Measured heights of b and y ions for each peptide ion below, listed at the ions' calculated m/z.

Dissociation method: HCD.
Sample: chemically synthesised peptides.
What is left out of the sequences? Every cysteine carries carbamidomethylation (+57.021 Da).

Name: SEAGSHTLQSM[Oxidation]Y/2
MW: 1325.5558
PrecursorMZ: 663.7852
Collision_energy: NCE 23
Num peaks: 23
182.081 12 y_1
217.082 29 b_2
288.119 7 b_3
329.117 32 y_2
345.140 2 b_4
416.149 58 y_3
456.215 7 b_9++
499.731 17 b_10++
544.207 14 y_4
555.748 26 y_10++
569.231 6 b_6
573.248 51 b_11++
657.291 2 y_5
670.279 9 b_7
758.339 5 y_6
783.363 28 b_8
895.398 4 y_7
911.422 100 b_9
982.430 4 y_8
998.454 35 b_10
1039.451 15 y_9
1110.488 27 y_10
1145.489 18 b_11

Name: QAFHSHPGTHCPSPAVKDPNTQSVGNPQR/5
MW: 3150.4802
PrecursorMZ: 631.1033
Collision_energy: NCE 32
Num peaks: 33
175.119 10 y_1
200.103 5 b_2
200.619 7 y_3++
269.130 2 b_7+++
286.151 2 y_5++
303.178 2 y_2
335.685 2 y_6++
367.506 2 b_10+++
400.230 32 y_3
420.849 3 b_11+++
482.211 9 b_13+++
514.273 13 y_4
538.241 3 b_15+++
550.755 7 b_10++
571.295 100 y_5
670.363 25 y_6
684.669 2 y_19+++
708.321 8 b_6
720.863 4 y_13++
722.669 3 b_20+++
722.812 5 b_13++
757.395 65 y_7
770.397 3 y_14++
806.857 5 b_15++
815.396 3 y_23+++
854.442 21 y_16++
856.392 8 b_16++
885.454 6 y_8
946.485 7 y_18++
986.501 5 y_9
1083.500 3 b_20++
1197.597 9 y_11
1312.624 4 y_12

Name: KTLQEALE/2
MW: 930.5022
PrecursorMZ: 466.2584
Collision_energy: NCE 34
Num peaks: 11
148.060 100 y_1
230.150 2 b_2
236.150 3 b_4++
261.145 26 y_2
300.671 9 b_5++
336.190 2 b_6++
343.234 3 b_3
471.293 5 b_4
600.335 16 b_5
671.372 24 b_6
784.456 7 b_7

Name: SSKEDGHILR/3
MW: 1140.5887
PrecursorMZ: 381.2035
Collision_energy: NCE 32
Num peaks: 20
175.071 11 b_2
175.119 54 y_1
201.147 1 y_3++
269.677 35 y_4++
288.203 71 y_2
298.187 29 y_5++
355.701 19 y_6++
371.162 4 b_7++
401.287 100 y_3
420.222 18 y_7++
432.209 3 b_4
484.270 18 y_8++
527.786 8 y_9++
538.346 13 y_4
547.236 4 b_5
595.367 40 y_5
604.257 5 b_6
710.394 35 y_6
741.316 4 b_7
839.437 35 y_7

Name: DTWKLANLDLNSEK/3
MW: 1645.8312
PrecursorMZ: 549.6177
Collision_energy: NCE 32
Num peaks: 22
147.113 13 y_1
217.082 26 b_2
276.155 7 y_2
295.661 1 y_5++
363.187 23 y_3
403.161 5 b_3
415.214 1 b_7++
477.230 39 y_4
531.256 5 b_4
590.314 67 y_5
622.846 18 y_11++
644.340 13 b_5
705.341 100 y_6
715.377 21 b_6
715.886 16 y_12++
818.425 23 y_7
829.420 26 b_7
932.468 14 y_8
1003.505 16 y_9
1057.531 4 b_9
1116.589 21 y_10
1244.684 1 y_11

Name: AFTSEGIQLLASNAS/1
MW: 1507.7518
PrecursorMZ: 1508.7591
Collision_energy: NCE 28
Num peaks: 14
320.160 7 b_3
449.199 6 y_5
536.235 9 b_5
562.283 8 y_6
593.257 21 b_6
675.367 10 y_7
706.341 47 b_7
803.426 16 y_8
834.399 57 b_8
947.483 100 b_9
1060.567 48 b_10
1131.604 34 b_11
1218.636 9 b_12
1403.717 29 b_14

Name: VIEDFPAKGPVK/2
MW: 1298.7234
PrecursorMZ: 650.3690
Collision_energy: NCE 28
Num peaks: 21
147.113 12 y_1
213.160 51 b_2
342.202 9 b_3
343.234 2 y_3
348.724 5 y_7++
400.255 17 y_4
422.258 10 y_8++
457.229 20 b_4
479.771 7 y_9++
528.350 6 y_5
544.293 58 y_10++
577.316 2 b_11++
599.388 5 y_6
600.835 35 y_11++
604.298 7 b_5
696.440 79 y_7
843.509 33 y_8
958.536 38 y_9
1087.578 100 y_10
1153.625 7 b_11
1200.662 4 y_11